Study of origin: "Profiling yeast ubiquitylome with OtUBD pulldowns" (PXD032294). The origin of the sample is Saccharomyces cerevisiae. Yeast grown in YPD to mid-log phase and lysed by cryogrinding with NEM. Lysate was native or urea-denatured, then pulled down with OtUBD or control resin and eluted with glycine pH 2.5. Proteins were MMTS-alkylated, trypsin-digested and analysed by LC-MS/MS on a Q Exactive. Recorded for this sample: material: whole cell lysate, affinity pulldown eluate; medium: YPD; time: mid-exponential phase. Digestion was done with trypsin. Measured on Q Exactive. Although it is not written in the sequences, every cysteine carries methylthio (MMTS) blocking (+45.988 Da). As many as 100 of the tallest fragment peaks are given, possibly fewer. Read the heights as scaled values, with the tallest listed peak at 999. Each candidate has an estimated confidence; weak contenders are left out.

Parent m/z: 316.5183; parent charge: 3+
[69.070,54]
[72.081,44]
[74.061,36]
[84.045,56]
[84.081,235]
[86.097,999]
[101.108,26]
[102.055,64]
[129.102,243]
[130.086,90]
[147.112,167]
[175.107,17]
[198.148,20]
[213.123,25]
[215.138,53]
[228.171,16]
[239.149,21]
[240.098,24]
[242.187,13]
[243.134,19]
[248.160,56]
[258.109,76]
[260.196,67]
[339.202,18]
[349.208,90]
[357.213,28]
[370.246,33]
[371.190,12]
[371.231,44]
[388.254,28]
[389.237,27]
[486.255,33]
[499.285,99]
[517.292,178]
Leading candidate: KVEELTTK
Match probability: 0.99
Formula: C41H74N10O15
Monoisotopic mass: 946.5335 Da
Matched intensity: 76%
Cleavages seen: 6 of 7
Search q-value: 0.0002
Species: Saccharomyces cerevisiae
Order taken from the database: K1-V2
Fragment ions: V immonium (72.08); y1^2 (74.06); E-18 immonium (84.05); K-17 immonium (84.08); L/I immonium (86.10); a1 (101.11); E immonium (102.06); y1-18 (129.10); y1-17 (130.09); y1 (147.11); y3^2 (175.11); internal LT (215.14); b2 (228.17); internal EL (243.13); y2 (248.16); b3-18 (339.20); y3 (349.21); b3 (357.21); b4 (486.26)